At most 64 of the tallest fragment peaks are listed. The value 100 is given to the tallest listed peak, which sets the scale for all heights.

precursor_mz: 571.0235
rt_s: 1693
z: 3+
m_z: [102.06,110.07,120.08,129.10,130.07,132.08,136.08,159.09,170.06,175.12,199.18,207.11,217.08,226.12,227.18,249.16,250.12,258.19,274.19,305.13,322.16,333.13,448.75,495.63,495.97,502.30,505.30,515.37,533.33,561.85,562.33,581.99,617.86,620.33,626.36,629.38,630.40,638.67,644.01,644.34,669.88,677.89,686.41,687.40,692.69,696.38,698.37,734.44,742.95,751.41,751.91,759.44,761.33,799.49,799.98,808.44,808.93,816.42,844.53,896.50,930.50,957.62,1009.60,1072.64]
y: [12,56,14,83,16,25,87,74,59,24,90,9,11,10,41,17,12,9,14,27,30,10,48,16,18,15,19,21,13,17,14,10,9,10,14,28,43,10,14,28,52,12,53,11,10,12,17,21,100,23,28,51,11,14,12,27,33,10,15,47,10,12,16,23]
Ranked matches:
1) LILNGKDLTLKDIVR 0.99
Modifications: none
Formula: C77H139N21O22
Precursor error: +4.9 ppm
Share of listed intensity explained: 31%
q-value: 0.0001
Protein match: Fumarase/histidase, N-terminal (DEACI_1139, A0A8S0XAZ0)
Protein positions: 10-24
Observed mass: 1710.049 Da
Residues the ladder does not order: G5-K6, T9-L10, D12-I13
What each peak is: 175.12 is y1, 274.19 is y2, 502.30 is y4, 630.40 is y5, 844.53 is y7, 957.62 is y8, 1072.64 is y9, 629.38 is y11++, 686.41 is y12++, 742.95 is y13++, 495.63 is y13+++, 799.49 is y14++, 533.33 is y14+++, 227.18 is b2, 677.89 is y12-NH3++, 199.18 is a2, 495.97 is y13+++ M+1

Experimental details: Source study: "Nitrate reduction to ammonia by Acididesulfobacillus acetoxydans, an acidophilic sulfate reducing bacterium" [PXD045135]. Organism: Acididesulfobacillus acetoxydans. Recorded for this sample: strain: DSM 29876; material: cells; medium: anoxic basal medium with glycerol and yeast extract; time: mid-exponential phase; treatment: sulfate as electron acceptor (20 mM sulfate). Digested with trypsin. Mass spectrometer Orbitrap Exploris 480, fragmentation HCD.